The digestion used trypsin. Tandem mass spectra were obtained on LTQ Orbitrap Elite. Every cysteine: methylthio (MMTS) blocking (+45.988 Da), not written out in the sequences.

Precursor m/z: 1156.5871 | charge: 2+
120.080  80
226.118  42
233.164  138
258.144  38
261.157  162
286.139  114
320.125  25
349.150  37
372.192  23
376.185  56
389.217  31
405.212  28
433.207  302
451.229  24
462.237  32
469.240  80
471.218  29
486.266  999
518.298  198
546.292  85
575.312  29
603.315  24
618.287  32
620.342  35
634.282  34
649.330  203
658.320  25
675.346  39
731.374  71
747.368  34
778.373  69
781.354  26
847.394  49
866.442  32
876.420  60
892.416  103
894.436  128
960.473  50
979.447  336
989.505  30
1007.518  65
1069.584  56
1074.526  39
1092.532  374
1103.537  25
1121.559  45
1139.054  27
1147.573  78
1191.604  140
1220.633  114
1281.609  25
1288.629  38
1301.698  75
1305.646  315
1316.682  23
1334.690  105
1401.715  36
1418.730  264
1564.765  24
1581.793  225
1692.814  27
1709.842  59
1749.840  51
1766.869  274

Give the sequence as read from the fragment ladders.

The neutral mass calculated from the precursor m/z 1156.5871 and charge 2+ is 2311.160 Da.

y ladder, read from the C-terminal end, beginning with water plus a proton (19.018):
y? 389.217: +370.199 = unidentified residues
y? 486.266: +97.049 = P
y? 649.330: +163.064 = Y
y? 778.373: +129.043 = E
y? 892.416: +114.043 = N
y? 979.447: +87.031 = S
y? 1092.532: +113.085 = L/I
y? 1191.604: +99.072 = V
y? 1305.646: +114.042 = N
y? 1418.730: +113.084 = L/I
y? 1581.793: +163.063 = Y
y? 1709.842: +128.049 = Q
y? 1766.869: +57.027 = G
Between the last y ion and the whole peptide (MH+): 545.30 = unidentified residues

With a proton (1.007) as the starting point, the b ladder from the N-terminus reads:
b2 261.157: +260.150 = tentatively F + L/I, order unknown
b3 376.185: +115.028 = D
b4 433.207: +57.022 = G
b5 546.292: +113.085 = L/I
b6 603.315: +57.023 = G
b7 731.374: +128.059 = Q
b8 894.436: +163.062 = Y
b9 1007.518: +113.082 = L/I
b10 1121.559: +114.041 = N
b11 1220.633: +99.074 = V

Together the steps give {260.150}DGLGQYLNVLSNEYP{370.199}, with each open stretch written as its mass. L = Leu or Ile.

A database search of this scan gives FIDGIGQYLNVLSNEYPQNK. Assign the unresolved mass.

- FI: calculated 260.152, observed 260.150
- QNK: calculated 370.196, observed 370.199
The peptide's calculated mass is 2311.148 Da.

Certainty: 99%
Annotated peaks:
- immonium F, 120.080
- PQ internal, 226.118
- a(2), 233.164
- b(2), 261.157
- IDG internal, 286.139
- GQY internal, 349.150
- y(3)-NH3, 372.192
- b(3), 376.185
- y(3), 389.217
- a(4), 405.212
- b(4), 433.207
- IGQY internal, 462.237
- y(4)-NH3, 469.240
- y(4), 486.266
- a(5), 518.298
- b(5), 546.292
- b(6), 603.315
- y(5), 649.330
- b(7), 731.374
- y(6), 778.373
- a(8), 866.442
- b(8)-H2O, 876.420
- y(7), 892.416
- b(8), 894.436
- y(17)-NH3(2+), 960.473
- y(8), 979.447
- b(9)-H2O, 989.505
- b(9), 1007.518
- y(9)-H2O, 1074.526
- y(9), 1092.532
- b(10), 1121.559
- precursor-H2O(2+), 1147.573
- y(10), 1191.604
- b(11), 1220.633
- y(11), 1305.646
- b(12)-NH3, 1316.682
- y(12), 1418.730
- y(13)-NH3, 1564.765
- y(13), 1581.793
- y(14)-NH3, 1692.814
- y(14), 1709.842
- y(15)-NH3, 1749.840
- y(15), 1766.869